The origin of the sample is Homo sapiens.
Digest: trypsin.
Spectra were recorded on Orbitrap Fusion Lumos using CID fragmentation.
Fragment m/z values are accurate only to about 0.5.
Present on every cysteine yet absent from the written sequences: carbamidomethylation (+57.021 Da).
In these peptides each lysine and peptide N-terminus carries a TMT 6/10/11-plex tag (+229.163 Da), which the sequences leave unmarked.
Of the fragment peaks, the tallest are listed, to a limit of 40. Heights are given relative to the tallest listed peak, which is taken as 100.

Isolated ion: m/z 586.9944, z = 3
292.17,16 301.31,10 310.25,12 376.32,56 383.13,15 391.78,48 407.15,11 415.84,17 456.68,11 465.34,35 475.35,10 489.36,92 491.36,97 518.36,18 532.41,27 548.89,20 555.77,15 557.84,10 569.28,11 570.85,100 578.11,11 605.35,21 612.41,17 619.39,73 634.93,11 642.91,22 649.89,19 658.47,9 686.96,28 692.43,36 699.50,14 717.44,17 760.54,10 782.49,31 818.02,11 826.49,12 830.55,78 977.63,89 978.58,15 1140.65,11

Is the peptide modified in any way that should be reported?
No modification to report.

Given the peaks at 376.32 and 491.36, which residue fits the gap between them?
gap=115.04; residue=aspartate (D); residue mass=115.03

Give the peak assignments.
y3^2 310.25, y1 376.32, y4^2 391.78, b6^2 415.84, y5^2 465.34, b7^2 489.36, y2 491.36, b8^2 570.85, y3 619.39, b9^2 634.93, y9^2 658.47, b10^2 692.43, b5 717.44, y4 782.49, b6 830.55, b7 977.63, b7+i 978.58, b8 1140.65

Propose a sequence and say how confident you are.
TLDSALFYQDK - near certain, 99%

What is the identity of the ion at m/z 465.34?
mz=465.34; ion=y5^2; description=the last 5 residues (FYQDK), charge 2+

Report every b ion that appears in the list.
b5, b6, b7, b8, b9 and b10.

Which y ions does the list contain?
y1, y2, y3, y4, y5 and y9.